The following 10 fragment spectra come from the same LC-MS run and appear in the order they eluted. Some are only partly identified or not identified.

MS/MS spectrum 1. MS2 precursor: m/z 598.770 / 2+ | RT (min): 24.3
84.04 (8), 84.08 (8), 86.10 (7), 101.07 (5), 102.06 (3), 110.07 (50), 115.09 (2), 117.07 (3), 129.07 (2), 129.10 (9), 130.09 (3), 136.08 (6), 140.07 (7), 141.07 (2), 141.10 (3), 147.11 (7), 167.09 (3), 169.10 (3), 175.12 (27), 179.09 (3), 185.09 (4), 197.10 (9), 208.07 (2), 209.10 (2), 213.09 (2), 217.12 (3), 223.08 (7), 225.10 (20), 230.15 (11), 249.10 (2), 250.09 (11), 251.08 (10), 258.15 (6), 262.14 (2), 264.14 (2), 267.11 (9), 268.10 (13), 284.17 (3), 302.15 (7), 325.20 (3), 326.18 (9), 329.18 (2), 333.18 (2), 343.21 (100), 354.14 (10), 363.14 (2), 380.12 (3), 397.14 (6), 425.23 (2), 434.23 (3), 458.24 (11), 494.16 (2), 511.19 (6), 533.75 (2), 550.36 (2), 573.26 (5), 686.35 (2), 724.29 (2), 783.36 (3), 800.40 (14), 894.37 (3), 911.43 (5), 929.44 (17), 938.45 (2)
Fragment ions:
ion	m/z
y1 +R	175.12
y3 +PA	343.21
y4 +D	458.24
y5 +D	573.26
y6 +I	686.35
y7 +N	800.40
y8 +E	929.44
y9++ +H	533.75
b2 +[+43.0058]-SH	268.10
b3 +E	397.14
b4 +N	511.19
y3-H2O	325.20
y3-NH3	326.18
y7-NH3	783.36
y8-H2O	911.43
b2-H2O	250.09
b4-NH3	494.16
int. PA-CO	141.10
int. PA	169.10
int. DP-CO	185.09
int. DP	213.09
int. HE-H2O	249.10
int. HE	267.11
E-H2O immonium	84.04
L/I immonium	86.10
E immonium	102.06
H immonium	110.07
Assignment: [+43.0058]-SHENIDDPAR
Confidence in the match: high, 90%

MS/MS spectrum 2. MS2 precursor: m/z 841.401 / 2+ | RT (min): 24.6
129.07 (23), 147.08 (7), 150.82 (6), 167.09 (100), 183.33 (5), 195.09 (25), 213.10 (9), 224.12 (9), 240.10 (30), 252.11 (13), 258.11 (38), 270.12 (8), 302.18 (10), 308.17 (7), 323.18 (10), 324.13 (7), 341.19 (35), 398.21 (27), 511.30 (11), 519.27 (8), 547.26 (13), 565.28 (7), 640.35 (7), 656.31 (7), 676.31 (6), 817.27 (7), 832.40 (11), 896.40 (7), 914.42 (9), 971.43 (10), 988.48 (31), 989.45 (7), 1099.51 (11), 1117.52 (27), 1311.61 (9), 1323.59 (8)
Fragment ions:
ion	m/z
y2 +H[+57.0215]K	341.19
y3 +G	398.21
y4 +I	511.30
y5 +E	640.35
y8 +GYQ	988.48
y9 +E	1117.52
y11 +GH	1311.61
y11++	656.31
b2 +EQ	258.11
b5 +LGH	565.28
y2-H2O	323.18
y9-H2O	1099.51
b2-H2O	240.10
b5-H2O	547.26
b6-H2O	676.31
b12-H2O	1323.59
parent-H2O++	832.40
int. GH-CO	167.09
int. GH	195.09
int. GH[+57.0215]-CO	224.12
int. GH[+57.0215]	252.11
int. LGH	308.17
int. GHE	324.13
Assignment: EQLGHEGYQEIGH[+57.0215]K
Confidence in the match: moderate, 75%

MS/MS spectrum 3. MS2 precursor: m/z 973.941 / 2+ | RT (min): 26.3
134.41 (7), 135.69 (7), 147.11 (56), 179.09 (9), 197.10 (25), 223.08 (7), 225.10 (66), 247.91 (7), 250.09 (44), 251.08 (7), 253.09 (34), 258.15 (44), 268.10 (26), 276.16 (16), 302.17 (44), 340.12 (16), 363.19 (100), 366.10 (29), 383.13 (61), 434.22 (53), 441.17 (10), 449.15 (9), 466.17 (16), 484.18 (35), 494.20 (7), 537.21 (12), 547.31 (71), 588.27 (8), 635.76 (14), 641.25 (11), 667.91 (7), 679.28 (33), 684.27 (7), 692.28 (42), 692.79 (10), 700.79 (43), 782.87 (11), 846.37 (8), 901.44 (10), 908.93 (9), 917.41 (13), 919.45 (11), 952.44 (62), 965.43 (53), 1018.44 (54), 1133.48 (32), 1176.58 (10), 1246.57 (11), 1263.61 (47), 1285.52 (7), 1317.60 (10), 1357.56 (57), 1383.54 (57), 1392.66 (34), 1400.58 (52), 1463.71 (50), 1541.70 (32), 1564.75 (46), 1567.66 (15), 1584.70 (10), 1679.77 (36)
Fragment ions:
ion	m/z
y1 +K	147.11
y2 +E	276.16
y3 +S	363.19
y4 +A	434.22
y5 +I	547.31
y9	919.45
y11 +TR	1176.58
y12 +S	1263.61
y13 +E	1392.66
y14 +A	1463.71
y15 +T	1564.75
y15++	782.87
y16 +D	1679.77
y17++ +H	908.93
b2 +[+43.0058]-SH	268.10
b3 +D	383.13
b4 +T	484.18
b6 +AE	684.27
b12	1285.52
b13 +D	1400.58
b13++	700.79
b15 +IA	1584.70
y2-H2O	258.15
y9-H2O	901.44
y12-NH3	1246.57
b2-H2O	250.09
b4-H2O	466.17
b5-H2O	537.21
b13-NH3	1383.54
b13-NH3++	692.28
b15-NH3	1567.66
parent-NH3++	965.43
int. HD-CO	225.10
int. HD	253.09
Assignment: [+43.0058]-SHDTAESTREGADIASEK
Confidence in the match: high, 90%

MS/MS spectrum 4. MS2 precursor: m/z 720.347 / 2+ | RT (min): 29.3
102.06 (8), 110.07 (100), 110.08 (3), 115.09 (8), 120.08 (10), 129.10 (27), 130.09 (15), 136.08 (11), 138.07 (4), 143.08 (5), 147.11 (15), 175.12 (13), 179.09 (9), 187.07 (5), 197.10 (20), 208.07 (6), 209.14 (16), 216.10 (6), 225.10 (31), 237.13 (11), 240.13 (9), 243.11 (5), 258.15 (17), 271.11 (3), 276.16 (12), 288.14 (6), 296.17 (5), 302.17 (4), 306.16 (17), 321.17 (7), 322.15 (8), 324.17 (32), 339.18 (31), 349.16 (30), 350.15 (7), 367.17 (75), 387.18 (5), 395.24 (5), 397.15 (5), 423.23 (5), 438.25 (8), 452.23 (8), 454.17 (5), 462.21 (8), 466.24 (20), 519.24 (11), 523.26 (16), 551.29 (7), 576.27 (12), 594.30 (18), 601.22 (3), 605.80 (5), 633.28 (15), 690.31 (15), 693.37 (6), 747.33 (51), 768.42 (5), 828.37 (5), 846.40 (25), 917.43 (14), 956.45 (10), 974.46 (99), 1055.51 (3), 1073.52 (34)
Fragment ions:
ion	m/z
y1 +K	147.11
y2 +E	276.16
y4 +GE	462.21
y5 +G	519.24
y6 +G	576.27
y7 +G	633.28
y8 +G	690.31
y9 +G	747.33
y10 +V	846.40
y11 +A	917.43
y12 +G	974.46
y13 +V	1073.52
y14++ +H	605.80
b1 +[+43.0058]-V	143.08
b3 +SH	367.17
b4 +V	466.24
b5 +G	523.26
b6 +A	594.30
b7 +V	693.37
y1-H2O	129.10
y1-NH3	130.09
y2-H2O	258.15
y3-H2O	387.18
y12-H2O	956.45
y13-H2O	1055.51
b3-H2O	349.16
b11-H2O++	452.23
a1	115.09
a3	339.18
a4	438.25
int. GE	187.07
int. SH-CO	197.10
int. HV-CO	209.14
int. SH	225.10
int. HV	237.13
int. SHV-H2O	306.16
int. SHV	324.17
E immonium	102.06
H immonium	110.07
Assignment: [+43.0058]-VSHVGAVGGGGGGEEK
Confidence in the match: high, 90%

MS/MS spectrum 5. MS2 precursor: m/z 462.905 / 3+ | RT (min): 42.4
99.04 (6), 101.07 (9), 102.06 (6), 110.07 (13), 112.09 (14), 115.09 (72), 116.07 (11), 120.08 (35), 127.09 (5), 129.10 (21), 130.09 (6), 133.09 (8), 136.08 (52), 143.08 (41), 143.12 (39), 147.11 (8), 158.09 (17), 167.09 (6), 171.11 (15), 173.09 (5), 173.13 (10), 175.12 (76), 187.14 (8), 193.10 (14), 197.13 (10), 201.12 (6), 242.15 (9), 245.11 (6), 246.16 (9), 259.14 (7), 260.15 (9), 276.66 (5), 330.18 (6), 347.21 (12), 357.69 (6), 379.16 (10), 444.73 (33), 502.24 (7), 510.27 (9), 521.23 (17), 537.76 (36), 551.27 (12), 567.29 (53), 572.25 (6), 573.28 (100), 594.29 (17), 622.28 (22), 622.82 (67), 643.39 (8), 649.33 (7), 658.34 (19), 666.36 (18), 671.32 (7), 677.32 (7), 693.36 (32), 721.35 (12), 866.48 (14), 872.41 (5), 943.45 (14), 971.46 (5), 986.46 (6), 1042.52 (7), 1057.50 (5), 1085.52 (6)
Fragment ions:
ion	m/z
y1 +R	175.12
y2 +A	246.16
y3 +T	347.21
y4 +Y	510.27
y5 +G	567.29
y6 +V	666.36
y8 +TV	866.48
y9++ +D[+21.9819]	502.24
y10++ +A	537.76
y11++ +A	573.28
y12++ +V	622.82
y13++ +A	658.34
b2 +AA	143.08
b3 +V	242.15
b6 +AAD[+21.9819]	521.23
b7 +T	622.28
b8 +V	721.35
y1-NH3	158.09
y3-NH3	330.18
y6-NH3	649.33
y9-NH3	986.46
y10-NH3	1057.50
a2	115.09
a7	594.29
a8	693.36
int. AV-CO	143.12
int. AV	171.11
int. TA	173.09
int. TV-CO	173.13
int. TV	201.12
int. VAAD[+21.9819]	379.16
R-NH3 immonium	112.09
Y immonium	136.08
Assignment: AAVAADTVVGYTAR and a sodium ion in place of a proton (+21.982 Da), position not fixed by the fragments
Confidence in the match: high, 90%

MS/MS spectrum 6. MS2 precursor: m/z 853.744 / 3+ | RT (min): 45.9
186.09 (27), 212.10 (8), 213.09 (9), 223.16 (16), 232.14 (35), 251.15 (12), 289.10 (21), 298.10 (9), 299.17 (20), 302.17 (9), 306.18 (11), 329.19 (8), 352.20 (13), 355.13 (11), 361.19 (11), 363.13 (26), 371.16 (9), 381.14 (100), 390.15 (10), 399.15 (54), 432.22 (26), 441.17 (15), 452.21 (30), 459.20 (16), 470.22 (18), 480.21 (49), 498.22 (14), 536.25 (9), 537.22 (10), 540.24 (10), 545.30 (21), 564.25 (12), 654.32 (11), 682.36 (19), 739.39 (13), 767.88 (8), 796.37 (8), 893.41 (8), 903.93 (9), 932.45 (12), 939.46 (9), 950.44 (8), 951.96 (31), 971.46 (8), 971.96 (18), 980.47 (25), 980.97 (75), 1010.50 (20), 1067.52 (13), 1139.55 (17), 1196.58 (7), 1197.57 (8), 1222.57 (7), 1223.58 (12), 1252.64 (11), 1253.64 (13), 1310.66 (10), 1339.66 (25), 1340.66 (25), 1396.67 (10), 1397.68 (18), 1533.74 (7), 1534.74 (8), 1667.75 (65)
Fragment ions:
ion	m/z
y2 +GR	232.14
y3 +E	361.19
y4 +A	432.22
y5 +L	545.30
y6 +H	682.36
y8 +QE	939.46
y9 +A	1010.50
y10 +E	1139.55
y11 +L	1252.64
y12 +S	1339.66
y14 +GH	1533.74
y19++	951.96
b4-H2O	441.17
b5-H2O	540.24
int. PGG	212.10
y11 13C	1253.64
y12 13C	1340.66
y14 13C	1534.74
Assignment: [+43.0058]-QGETVVPGGTGGHSLEAQEHLAEGR
Confidence in the match: low, 45%

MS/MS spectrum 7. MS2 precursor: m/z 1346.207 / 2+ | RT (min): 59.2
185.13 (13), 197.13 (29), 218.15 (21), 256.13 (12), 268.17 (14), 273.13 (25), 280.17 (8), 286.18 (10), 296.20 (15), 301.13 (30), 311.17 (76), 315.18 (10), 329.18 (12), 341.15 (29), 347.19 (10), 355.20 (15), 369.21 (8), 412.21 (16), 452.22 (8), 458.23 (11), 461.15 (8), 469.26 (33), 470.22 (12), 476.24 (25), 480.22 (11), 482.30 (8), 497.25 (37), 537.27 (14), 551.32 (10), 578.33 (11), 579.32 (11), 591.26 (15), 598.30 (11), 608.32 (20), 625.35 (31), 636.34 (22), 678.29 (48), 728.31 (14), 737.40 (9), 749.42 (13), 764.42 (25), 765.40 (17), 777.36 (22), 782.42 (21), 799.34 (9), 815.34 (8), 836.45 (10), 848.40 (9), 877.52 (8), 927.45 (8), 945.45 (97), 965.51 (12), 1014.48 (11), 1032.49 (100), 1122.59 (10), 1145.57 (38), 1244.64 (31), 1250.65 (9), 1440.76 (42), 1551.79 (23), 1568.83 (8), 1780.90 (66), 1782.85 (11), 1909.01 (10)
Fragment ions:
ion	m/z
y2 +AK	218.15
y3 +E	347.19
y4 +E	476.24
y5 +D	591.26
y6 +S	678.29
y7 +V	777.36
y8 +A	848.40
y9 +P	945.45
y10 +S	1032.49
y11 +I	1145.57
y12 +V	1244.64
y14 +PV	1440.76
y17 +PDQ	1780.90
b2 +IA	185.13
b3 +T	286.18
b5 +PV	482.30
b7 +NW	782.42
b10 +KPD	1122.59
b11 +Q	1250.65
y3-H2O	329.18
y4-H2O	458.23
y9-H2O	927.45
y10-H2O	1014.48
y15-NH3	1551.79
b3-H2O	268.17
b6-H2O	578.33
b6-NH3	579.32
int. PV	197.13
int. SPA	256.13
int. NW-CO	273.13
int. PVV	296.20
int. NW	301.13
int. PVN	311.17
int. WK	315.18
int. PDQ	341.15
int. SPAV	355.20
int. ATPV	369.21
int. SDEE	461.15
int. PVNW	497.25
int. PDQPV	537.27
int. PVNWK	625.35
int. PDQPVV	636.34
Assignment: IATPVNWKPDQPVVISPAVSDEEAK selected as M+1
Confidence in the match: very high, 99%

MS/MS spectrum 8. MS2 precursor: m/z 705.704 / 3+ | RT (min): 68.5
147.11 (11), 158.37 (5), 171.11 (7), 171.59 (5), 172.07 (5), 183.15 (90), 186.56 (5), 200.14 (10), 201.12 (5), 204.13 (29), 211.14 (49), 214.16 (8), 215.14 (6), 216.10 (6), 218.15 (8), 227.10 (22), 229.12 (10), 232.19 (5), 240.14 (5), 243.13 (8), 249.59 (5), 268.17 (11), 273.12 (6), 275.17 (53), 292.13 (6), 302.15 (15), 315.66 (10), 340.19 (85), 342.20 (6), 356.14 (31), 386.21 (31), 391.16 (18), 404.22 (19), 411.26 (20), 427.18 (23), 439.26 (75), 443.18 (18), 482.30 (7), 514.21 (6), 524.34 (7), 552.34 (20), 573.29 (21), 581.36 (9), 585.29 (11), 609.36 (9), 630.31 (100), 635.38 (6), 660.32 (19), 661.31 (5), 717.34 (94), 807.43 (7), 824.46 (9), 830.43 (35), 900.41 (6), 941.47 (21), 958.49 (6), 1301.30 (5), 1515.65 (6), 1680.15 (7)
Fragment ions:
ion	m/z
y1 +K	147.11
y2 +A	218.15
y3 +E[+57.0215]	404.22
y5 +PE	630.31
y5++	315.66
y6 +S	717.34
y7 +I	830.43
y8 +Q	958.49
b2 +GL	171.11
b3 +P	268.17
b6 +LEV	609.36
y2-H2O	200.14
y2-NH3	201.12
y3-H2O	386.21
y8-NH3	941.47
int. TNG	273.12
int. PLE	340.19
int. PLEV	439.26
int. PLEVI	552.34
Assignment: GLPLEVITNGYQISPEE[+57.0215]AK
Confidence in the match: moderate, 65%
Competing matches: GLPLEVITNGYQISPEEAK[+57.0215] - very low, 10%

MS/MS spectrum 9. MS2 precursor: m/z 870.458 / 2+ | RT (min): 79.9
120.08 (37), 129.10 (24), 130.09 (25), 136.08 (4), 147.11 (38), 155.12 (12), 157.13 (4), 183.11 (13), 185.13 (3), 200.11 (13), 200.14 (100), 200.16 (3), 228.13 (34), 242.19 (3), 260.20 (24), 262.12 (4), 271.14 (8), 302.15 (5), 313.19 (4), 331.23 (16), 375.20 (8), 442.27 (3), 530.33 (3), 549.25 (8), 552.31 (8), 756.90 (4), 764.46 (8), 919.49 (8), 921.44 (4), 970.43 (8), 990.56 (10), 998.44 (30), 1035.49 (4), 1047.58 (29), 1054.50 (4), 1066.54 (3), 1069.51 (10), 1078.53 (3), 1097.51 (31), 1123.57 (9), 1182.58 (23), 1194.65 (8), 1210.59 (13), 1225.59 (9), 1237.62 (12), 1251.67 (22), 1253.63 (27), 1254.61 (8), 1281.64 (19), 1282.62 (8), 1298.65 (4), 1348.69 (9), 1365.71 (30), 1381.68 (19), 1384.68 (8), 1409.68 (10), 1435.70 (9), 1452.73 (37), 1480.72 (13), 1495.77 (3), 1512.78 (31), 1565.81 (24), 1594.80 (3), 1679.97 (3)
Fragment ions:
ion	m/z
y1 +K	147.11
y2 +L	260.20
y3 +A	331.23
y5 +AQ	530.33
y9	990.56
y10 +G	1047.58
y11 +F	1194.65
y12 +G	1251.67
y13 +N	1365.71
y14 +F	1512.78
y14++	756.90
b2 +NI	228.13
b3 +F	375.20
b9	998.44
b10 +V	1097.51
b11 +I	1210.59
b12 +A	1281.64
b13 +Q	1409.68
b14 +A	1480.72
y1-H2O	129.10
y1-NH3	130.09
y2-H2O	242.19
y4-NH3	442.27
y13-NH3	1348.69
y14-NH3	1495.77
a2	200.14
a9	970.43
a10	1069.51
a12	1253.63
a13	1381.68
a14	1452.73
int. IA-CO	157.13
int. IA	185.13
int. FN	262.12
int. AQA	271.14
int. IAQ	313.19
F immonium	120.08
Assignment: NIFNGFGPEVIAQALK, carrying a sodium ion in place of a proton (+21.982 Da) at an undetermined site
Confidence in the match: high, 90%

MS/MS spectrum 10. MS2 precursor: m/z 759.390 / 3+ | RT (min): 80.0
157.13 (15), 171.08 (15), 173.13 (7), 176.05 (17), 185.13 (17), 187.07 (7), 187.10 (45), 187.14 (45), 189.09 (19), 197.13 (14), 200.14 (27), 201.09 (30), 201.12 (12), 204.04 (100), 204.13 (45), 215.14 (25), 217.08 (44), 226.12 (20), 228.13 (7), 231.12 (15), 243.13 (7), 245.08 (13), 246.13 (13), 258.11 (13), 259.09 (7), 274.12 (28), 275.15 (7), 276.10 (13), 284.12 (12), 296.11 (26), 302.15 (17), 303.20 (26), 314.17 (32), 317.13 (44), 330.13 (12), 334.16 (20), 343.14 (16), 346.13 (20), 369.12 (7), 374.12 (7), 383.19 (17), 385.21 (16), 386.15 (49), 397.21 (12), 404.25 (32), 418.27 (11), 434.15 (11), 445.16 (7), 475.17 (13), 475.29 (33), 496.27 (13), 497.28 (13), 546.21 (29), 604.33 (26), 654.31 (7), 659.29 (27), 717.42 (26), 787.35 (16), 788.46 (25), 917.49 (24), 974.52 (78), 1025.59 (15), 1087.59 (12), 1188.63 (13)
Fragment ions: no assignments
Assignment: no peptide assigned

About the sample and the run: The sample material stems from Arabidopsis thaliana. The sample: strain: Col-0; genotype: wild type; extract: heat-stable protein fraction. Protein cleavage by trypsin. Instrument = Q Exactive HF; fragmentation = HCD.